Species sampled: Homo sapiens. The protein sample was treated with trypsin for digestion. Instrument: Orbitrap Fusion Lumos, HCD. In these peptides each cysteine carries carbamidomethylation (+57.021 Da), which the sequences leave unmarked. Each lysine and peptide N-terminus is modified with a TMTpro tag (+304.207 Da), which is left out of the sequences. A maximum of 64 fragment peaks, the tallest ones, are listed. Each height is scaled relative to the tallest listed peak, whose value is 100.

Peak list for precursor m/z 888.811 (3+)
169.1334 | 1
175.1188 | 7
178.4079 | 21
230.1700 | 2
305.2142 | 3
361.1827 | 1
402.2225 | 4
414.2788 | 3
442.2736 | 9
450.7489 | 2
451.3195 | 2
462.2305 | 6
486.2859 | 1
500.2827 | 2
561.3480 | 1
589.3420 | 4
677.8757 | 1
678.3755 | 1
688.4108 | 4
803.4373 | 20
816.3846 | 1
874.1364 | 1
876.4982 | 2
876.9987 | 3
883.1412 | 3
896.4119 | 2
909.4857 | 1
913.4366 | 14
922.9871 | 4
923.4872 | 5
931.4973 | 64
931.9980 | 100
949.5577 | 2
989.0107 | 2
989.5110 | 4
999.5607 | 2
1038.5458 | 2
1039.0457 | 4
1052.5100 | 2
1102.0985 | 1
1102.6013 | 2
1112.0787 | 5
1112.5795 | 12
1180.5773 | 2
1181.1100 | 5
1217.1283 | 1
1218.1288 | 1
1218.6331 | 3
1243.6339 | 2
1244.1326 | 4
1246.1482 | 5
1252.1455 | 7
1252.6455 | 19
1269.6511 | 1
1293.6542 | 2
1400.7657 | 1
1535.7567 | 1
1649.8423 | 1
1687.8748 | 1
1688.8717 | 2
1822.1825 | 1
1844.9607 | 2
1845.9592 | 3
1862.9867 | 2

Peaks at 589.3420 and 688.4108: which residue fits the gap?
The match is valine (V): gap 99.0688, residue mass 99.0684.

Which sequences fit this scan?
HFVDPVLNQLQRPPQETGER (0.99)

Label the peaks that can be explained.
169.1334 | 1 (unknown)
175.1188 | 7 (y(1))
178.4079 | 21 (unknown)
230.1700 | 2 (unknown)
305.2142 | 3 (intact tag)
361.1827 | 1 (y(3))
402.2225 | 4 (b(4) 2+)
414.2788 | 3 (a(1))
442.2736 | 9 (b(1))
450.7489 | 2 (b(5) 2+)
451.3195 | 2 (unknown)
462.2305 | 6 (y(4))
486.2859 | 1 (unknown)
500.2827 | 2 (b(6) 2+)
561.3480 | 1 (a(2))
589.3420 | 4 (b(2))
677.8757 | 1 (b(9) 2+)
678.3755 | 1 (b(9) 2+ M+1)
688.4108 | 4 (b(3))
803.4373 | 20 (b(4))
816.3846 | 1 (y(7))
874.1364 | 1 (unknown)
876.4982 | 2 (b(12) 2+)
876.9987 | 3 (b(12) 2+ M+1)
883.1412 | 3 (p-NH3 3+)
896.4119 | 2 (y(8)-NH3)
909.4857 | 1 (unknown)
913.4366 | 14 (y(8))
922.9871 | 4 (y(16)-NH3 2+)
923.4872 | 5 (y(16)-NH3 2+ M+1)
931.4973 | 64 (y(16) 2+)
931.9980 | 100 (y(16) 2+ M+1)
949.5577 | 2 (unknown)
989.0107 | 2 (y(17) 2+)
989.5110 | 4 (y(17) 2+ M+1)
999.5607 | 2 (b(6))
1038.5458 | 2 (y(18) 2+)
1039.0457 | 4 (y(18) 2+ M+1)
1052.5100 | 2 (y(9)-NH3)
1102.0985 | 1 (b(16) 2+)
1102.6013 | 2 (b(16) 2+ M+1)
1112.0787 | 5 (y(19) 2+)
1112.5795 | 12 (y(19) 2+ M+1)
1180.5773 | 2 (y(10)-NH3)
1181.1100 | 5 (unknown)
1217.1283 | 1 (unknown)
1218.1288 | 1 (unknown)
1218.6331 | 3 (unknown)
1243.6339 | 2 (unknown)
1244.1326 | 4 (unknown)
1246.1482 | 5 (unknown)
1252.1455 | 7 (unknown)
1252.6455 | 19 (unknown)
1269.6511 | 1 (unknown)
1293.6542 | 2 (y(11)-NH3)
1400.7657 | 1 (unknown)
1535.7567 | 1 (y(13)-NH3)
1649.8423 | 1 (unknown)
1687.8748 | 1 (unknown)
1688.8717 | 2 (unknown)
1822.1825 | 1 (unknown)
1844.9607 | 2 (y(16)-NH3)
1845.9592 | 3 (y(16)-NH3 M+1)
1862.9867 | 2 (unknown)

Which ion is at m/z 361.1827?
The signal at m/z 361.1827 is annotated y(3): the last 3 residues (GER), charge 1+.

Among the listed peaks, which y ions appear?
y1, y3, y4, y7, y8, y16, y17, y18 and y19.